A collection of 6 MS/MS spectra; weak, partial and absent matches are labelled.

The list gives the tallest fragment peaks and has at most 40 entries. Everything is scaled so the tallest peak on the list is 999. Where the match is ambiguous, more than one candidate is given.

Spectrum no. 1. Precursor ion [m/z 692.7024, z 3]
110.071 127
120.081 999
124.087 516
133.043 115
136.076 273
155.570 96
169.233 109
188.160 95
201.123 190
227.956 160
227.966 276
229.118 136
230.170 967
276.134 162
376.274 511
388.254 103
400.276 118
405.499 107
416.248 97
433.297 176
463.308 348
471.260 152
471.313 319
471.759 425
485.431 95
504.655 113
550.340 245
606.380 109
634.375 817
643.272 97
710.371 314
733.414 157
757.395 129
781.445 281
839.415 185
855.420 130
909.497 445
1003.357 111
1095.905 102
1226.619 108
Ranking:
#1 [TMT6plex]-GLAYFQVEVEC[Carbamidomethyl]SSK[TMT6plex] at M+1 - near certain
PTMs: a TMT 6/10/11-plex tag on the N-terminus, carbamidomethylation on C11 and a TMT 6/10/11-plex tag on K14
Monoisotopic mass: 2074.0811 Da
Explained intensity: 65%
Ions assigned: 120.081 = Imm-F, 133.043 = Imm-C(cam), 136.076 = Imm-Y, 201.123 = internal VE-CO, 229.118 = internal VE, 230.170 = cleaved tag, 276.134 = internal FQ, 376.274 = y_1, 400.276 = b_2, 463.308 = y_2, 471.313 = b_3, 550.340 = y_3, 606.380 = a_4, 634.375 = b_4, 710.371 = y_4, 781.445 = b_5, 839.415 = y_5, 909.497 = b_6

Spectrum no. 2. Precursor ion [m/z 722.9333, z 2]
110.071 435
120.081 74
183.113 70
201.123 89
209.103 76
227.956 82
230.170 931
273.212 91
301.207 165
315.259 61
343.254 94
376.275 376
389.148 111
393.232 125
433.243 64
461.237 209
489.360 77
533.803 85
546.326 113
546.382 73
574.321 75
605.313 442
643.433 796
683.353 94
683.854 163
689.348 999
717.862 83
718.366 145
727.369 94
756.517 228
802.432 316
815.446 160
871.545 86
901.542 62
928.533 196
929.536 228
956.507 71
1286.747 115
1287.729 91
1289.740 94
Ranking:
#1 [TMT6plex]-AC[Carbamidomethyl]IDLPGIK[TMT6plex] - near certain
PTMs: a TMT 6/10/11-plex tag on the N-terminus, carbamidomethylation on C2 and a TMT 6/10/11-plex tag on K9
Monoisotopic mass: 1443.8525 Da
Explained intensity: 60%
Ions assigned: 230.170 = cleaved tag, 273.212 = a_1, 301.207 = b_1, 376.275 = y_1, 389.148 = internal C[Carbamidomethyl]ID, 433.243 = a_2, 461.237 = b_2, 489.360 = y_2, 546.326 = a_3, 546.382 = y_3, 574.321 = b_3, 643.433 = y_4, 689.348 = b_4, 756.517 = y_5, 802.432 = b_5, 871.545 = y_6, 956.507 = b_7

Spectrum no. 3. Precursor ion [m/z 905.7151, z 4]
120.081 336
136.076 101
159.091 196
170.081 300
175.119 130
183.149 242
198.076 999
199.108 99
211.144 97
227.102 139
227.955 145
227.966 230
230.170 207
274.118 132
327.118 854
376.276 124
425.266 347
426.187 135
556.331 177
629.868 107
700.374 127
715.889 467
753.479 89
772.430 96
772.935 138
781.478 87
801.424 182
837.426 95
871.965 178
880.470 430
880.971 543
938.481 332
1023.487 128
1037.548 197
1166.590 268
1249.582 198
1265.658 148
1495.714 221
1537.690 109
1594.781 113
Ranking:
#1 [TMT6plex]-K[TMT6plex]FDYVFGDLTDIPITDAPEGETWDFIR at M+1 - very likely
PTMs: a TMT 6/10/11-plex tag on the N-terminus and a TMT 6/10/11-plex tag on K1
Monoisotopic mass: 3617.8336 Da
Explained intensity: 40%
Ions assigned: 120.081 = Imm-F, 136.076 = Imm-Y, 159.091 = Imm-W, 175.119 = y_1, 230.170 = cleaved tag, 425.266 = b_3^2, 556.331 = b_5^2, 629.868 = b_6^2, 715.889 = b_8^2, 772.430 = b_9^2, 772.935 = b_9^2 isotope, 837.426 = y_6, 880.470 = b_11^2, 880.971 = b_11^2 isotope, 1023.487 = y_8, 1249.582 = y_10

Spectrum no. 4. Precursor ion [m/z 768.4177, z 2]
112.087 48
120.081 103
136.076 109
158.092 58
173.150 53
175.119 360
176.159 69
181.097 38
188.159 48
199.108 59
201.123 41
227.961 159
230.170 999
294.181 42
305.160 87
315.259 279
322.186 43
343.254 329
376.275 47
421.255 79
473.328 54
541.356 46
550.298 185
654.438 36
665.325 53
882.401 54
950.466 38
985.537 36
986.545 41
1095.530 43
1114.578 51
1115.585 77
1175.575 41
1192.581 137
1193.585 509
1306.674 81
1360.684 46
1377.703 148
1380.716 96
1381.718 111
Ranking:
#1 [TMT6plex]-LPTLSEDEVFR at M+1 - near certain
PTMs: a TMT 6/10/11-plex tag on the N-terminus
Monoisotopic mass: 1533.8242 Da
Explained intensity: 73%
Ions assigned: 112.087 = Imm-R-NH3, 120.081 = Imm-F, 158.092 = y_1-NH3, 175.119 = y_1, 230.170 = cleaved tag, 305.160 = y_2-NH3, 315.259 = a_1, 322.186 = y_2, 343.254 = b_1, 421.255 = y_3, 541.356 = b_3, 550.298 = y_4, 654.438 = b_4, 665.325 = y_5, 985.537 = b_7, 986.545 = b_7 isotope, 1095.530 = y_9, 1114.578 = b_8, 1115.585 = b_8 isotope, 1192.581 = y_10, 1193.585 = y_10 isotope

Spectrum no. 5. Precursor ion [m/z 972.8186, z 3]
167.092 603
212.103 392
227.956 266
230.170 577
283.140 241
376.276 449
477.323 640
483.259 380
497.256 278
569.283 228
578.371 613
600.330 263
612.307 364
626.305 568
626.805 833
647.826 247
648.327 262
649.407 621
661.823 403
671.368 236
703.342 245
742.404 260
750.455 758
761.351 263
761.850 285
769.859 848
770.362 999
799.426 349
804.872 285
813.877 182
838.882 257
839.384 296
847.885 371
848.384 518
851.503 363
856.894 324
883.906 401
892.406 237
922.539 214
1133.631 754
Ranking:
#1 [TMT6plex]-AANNAAGH[Carbamidomethyl]GSNATDSSAPNATTATTK[TMT6plex] - likely
Ions assigned: 212.103 = internal PN, 230.170 = cleaved tag, 283.140 = internal APN, 376.276 = y_1, 477.323 = y_2, 497.256 = b_8^2, 569.283 = b_10^2, 578.371 = y_3, 600.330 = b_4, 626.305 = b_11^2, 626.805 = b_11^2 isotope, 649.407 = y_4, 661.823 = b_12^2, 671.368 = b_5, 703.342 = b_13-H2O^2, 742.404 = b_6, 750.455 = y_5, 761.351 = b_14-NH3^2, 761.850 = b_14-NH3^2 isotope, 769.859 = b_14^2, 770.362 = b_14^2 isotope, 799.426 = b_7, 847.885 = b_16-H2O^2, 848.384 = b_16-NH3^2, 851.503 = y_6, 856.894 = b_16^2, 883.906 = b_17-NH3^2, 892.406 = b_17^2, 922.539 = y_7, 1133.631 = y_9

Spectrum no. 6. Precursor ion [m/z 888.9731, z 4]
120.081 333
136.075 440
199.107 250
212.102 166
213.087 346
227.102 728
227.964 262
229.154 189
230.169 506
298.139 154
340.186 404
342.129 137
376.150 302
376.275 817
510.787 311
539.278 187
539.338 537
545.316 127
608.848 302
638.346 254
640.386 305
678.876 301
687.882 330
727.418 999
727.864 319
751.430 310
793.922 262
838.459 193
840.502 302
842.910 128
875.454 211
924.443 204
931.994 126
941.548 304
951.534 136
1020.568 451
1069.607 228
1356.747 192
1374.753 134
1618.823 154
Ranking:
#1 [TMT6plex]-DGHVLSLS[Phospho]PVGTPDYIAPELLQTISTYK[TMT6plex] - very likely
PTMs: a TMT 6/10/11-plex tag on the N-terminus, phosphorylation on S8 and a TMT 6/10/11-plex tag on K28
Monoisotopic mass: 3551.8570 Da
Explained intensity: 84%
Ions assigned: 136.075 = Imm-Y, 199.107 = internal TP, 213.087 = internal PD, 227.102 = internal PE, 230.169 = cleaved tag, 298.139 = internal APE, 340.186 = internal PEL, 376.150 = internal PDY, 376.275 = y_1, 510.787 = b_8-H3PO4^2, 539.278 = b_3, 539.338 = y_2, 608.848 = b_10-H3PO4^2, 638.346 = b_4, 640.386 = y_3, 687.882 = b_12-H3PO4^2, 727.418 = y_4, 727.864 = b_12-H2O^2, 751.430 = b_5, 793.922 = b_14-H3PO4^2, 838.459 = b_6, 840.502 = y_5, 842.910 = b_14^2, 875.454 = b_15-H3PO4^2, 924.443 = b_15^2, 931.994 = b_16-H3PO4^2, 941.548 = y_6, 1020.568 = b_8-H3PO4, 1069.607 = y_7, 1374.753 = b_12-H3PO4

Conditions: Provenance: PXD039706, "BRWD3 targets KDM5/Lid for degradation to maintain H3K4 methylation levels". The biological material was derived from Drosophila melanogaster. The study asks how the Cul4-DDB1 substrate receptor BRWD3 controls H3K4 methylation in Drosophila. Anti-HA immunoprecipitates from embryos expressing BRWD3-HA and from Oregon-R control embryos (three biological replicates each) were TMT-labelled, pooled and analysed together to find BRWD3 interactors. Sample conditions: material: embryos; time: 18-24 h after egg laying; extract: anti-HA immunoprecipitation; mixed conditions: BRWD3-HA IP and Oregon-R control IP, 3 replicates each. Protease: trypsin. Peptides were fragmented with HCD and the spectra were recorded on Orbitrap Fusion.